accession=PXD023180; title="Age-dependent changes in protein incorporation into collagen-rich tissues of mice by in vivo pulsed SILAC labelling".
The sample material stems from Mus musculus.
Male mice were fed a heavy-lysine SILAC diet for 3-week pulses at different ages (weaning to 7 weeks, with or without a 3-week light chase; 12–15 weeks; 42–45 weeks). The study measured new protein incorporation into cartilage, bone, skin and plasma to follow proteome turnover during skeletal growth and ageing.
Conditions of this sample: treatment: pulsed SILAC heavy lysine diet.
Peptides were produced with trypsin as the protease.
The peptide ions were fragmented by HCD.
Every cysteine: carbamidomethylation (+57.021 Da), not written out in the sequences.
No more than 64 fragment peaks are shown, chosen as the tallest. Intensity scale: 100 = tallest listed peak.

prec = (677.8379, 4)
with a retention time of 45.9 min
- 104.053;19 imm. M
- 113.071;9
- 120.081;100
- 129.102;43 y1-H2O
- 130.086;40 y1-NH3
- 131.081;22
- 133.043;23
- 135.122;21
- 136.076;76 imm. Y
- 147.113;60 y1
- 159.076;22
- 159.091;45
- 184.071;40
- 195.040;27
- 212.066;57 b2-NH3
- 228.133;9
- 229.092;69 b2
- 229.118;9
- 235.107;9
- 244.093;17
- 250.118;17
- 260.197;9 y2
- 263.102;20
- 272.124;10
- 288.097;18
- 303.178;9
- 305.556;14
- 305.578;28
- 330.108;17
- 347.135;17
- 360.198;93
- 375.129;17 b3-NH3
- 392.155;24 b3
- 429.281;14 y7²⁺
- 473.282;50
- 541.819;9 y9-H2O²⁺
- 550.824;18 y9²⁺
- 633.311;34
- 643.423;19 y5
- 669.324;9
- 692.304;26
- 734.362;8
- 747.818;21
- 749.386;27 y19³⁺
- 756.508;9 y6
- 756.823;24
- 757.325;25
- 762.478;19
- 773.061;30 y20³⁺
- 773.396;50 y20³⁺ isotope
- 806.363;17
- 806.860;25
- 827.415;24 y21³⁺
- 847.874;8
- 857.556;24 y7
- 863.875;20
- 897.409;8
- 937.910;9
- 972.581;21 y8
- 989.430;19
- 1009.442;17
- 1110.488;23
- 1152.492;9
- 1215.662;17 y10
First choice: NNYATMRPDSTEIDQDTINRIIK
ID confidence: secure
PTMs: none
Intensity explained: 41%
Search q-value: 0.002
Protein: Collagen alpha-2(VI) chain (Col6a2, Q02788)
Location: 229-251
Order taken from the database: T5-I13, N19-I21